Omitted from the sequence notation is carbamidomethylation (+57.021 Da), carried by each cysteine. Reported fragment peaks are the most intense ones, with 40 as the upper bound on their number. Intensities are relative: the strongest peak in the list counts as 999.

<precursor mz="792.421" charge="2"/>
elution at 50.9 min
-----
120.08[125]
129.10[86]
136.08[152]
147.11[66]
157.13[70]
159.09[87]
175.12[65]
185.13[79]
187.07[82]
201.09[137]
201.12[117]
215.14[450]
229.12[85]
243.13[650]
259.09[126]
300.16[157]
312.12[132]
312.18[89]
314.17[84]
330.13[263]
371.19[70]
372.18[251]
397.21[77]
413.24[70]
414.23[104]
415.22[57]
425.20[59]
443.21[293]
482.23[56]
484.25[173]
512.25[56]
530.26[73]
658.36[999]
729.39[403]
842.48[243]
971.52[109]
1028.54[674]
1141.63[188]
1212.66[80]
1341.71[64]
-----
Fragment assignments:
imm. F 120.08
y1-H2O 129.10
y1 147.11
int(AL-CO) 157.13
int(AL) 185.13
int(GE) 187.07
int(EA) 201.09
a2 215.14
b2 243.13
int(EE) 259.09
int(LGE) 300.16
int(EEA-H2O) 312.12
int(EAL) 314.17
int(EEA) 330.13
int(EALG) 371.19
b3 372.18
y4-NH3 397.21
int(LGEL) 413.24
y4 414.23
a4 415.22
b4-H2O 425.20
b4 443.21
int(PFN[-17.0265]GL) 512.25
y6 658.36
y7 729.39
y8 842.48
y9 971.52
y10 1028.54
y11 1141.63
y12 1212.66
y13 1341.71
Assignment: IEEALGELAPFN[-17.0265]GLK [moderate]
Precursor neutral mass: 1582.827 Da

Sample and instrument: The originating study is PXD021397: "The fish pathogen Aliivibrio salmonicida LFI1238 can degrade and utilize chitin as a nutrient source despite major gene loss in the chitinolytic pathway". The biological source of the sample is Aliivibrio salmonicida LFI1238. Sample conditions: strain: LFI1238; medium: minimal medium with 1% beta-chitin as sole carbon source; time: mid-exponential phase. Proteolytic enzyme: trypsin. Recorded with HCD fragmentation (instrument: Q Exactive).